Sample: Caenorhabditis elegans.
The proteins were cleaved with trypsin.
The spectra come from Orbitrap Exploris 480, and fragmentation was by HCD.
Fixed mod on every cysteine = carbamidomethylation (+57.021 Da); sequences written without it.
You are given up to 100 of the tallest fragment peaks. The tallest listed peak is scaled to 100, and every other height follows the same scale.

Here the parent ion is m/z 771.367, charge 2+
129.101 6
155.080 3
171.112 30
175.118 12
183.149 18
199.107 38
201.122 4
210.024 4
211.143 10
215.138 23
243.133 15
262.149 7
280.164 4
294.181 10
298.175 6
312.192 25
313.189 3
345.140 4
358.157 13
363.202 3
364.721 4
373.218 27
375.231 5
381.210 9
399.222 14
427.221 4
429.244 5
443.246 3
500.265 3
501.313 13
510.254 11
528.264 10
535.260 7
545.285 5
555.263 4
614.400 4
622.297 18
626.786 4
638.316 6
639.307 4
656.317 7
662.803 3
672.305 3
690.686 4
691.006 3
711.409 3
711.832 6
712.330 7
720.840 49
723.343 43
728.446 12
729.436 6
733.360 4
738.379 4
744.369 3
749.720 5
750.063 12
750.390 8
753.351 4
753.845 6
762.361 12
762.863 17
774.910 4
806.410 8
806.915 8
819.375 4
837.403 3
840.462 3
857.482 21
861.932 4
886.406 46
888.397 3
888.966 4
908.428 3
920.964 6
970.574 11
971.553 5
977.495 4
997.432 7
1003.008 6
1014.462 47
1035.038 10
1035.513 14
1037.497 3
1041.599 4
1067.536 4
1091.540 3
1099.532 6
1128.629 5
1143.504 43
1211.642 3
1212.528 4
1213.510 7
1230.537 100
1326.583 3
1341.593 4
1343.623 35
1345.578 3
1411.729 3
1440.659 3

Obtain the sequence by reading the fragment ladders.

Charge 2+ and m/z 771.367 put the neutral mass of the precursor at 1540.719 Da.

y ions, from the C-terminus, starting at water plus a proton (19.018):
y1 175.118: +156.100 = R
y2 262.149: +87.031 = S
y3 375.231: +113.082 = L/I
y4 535.260: +160.029 = C(+57.02)
y5 622.297: +87.037 = S
y6 723.343: +101.046 = T
y7 886.406: +163.063 = Y
y8 1014.462: +128.056 = Q
y9 1143.504: +129.042 = E
y10 1230.537: +87.033 = S
y11 1343.623: +113.086 = L/I
y12 1440.659: +97.036 = P
Last y ion to MH+: 101.07 = T

The b ions, taken from the N-terminus, build up from a proton (1.007):
b2 199.107: +198.100 = possibly P + T (order not shown)
b3 312.192: +113.085 = L/I
b4 399.222: +87.030 = S
b5 528.264: +129.042 = E
b6 656.317: +128.053 = Q
b7 819.375: +163.058 = Y

The spectrum is assigned to TPLSEQYTSCLSR, calculated mass 1540.719 Da. The mass differences alone cannot distinguish L from I.

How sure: 99%
Peaks accounted for:
y1	175.118
y2	262.149
y3	375.231
y4	535.260
y5	622.297
y6	723.343
y7	886.406
y8	1014.462
y9	1143.504
y10	1230.537
y11	1343.623
y11++	672.305
y12	1440.659
y12++	720.840
b2	199.107
b3	312.192
b4	399.222
b5	528.264
b6	656.317
b7	819.375
y8-NH3	997.432
y10-H2O	1212.528
y10-NH3	1213.510
y11-NH3	1326.583
y12-H2O++	711.832
y12-NH3++	712.330
b3-H2O	294.181
b4-H2O	381.210
b5-H2O	510.254
b6-H2O	638.316
a2	171.112
parent-H2O++	762.361
internal PL-CO	183.149
internal LS	201.122
internal PL	211.143
internal PLS-H2O	280.164
internal PLS	298.175
internal SEQ	345.140
parent-H2O++ M+1	762.863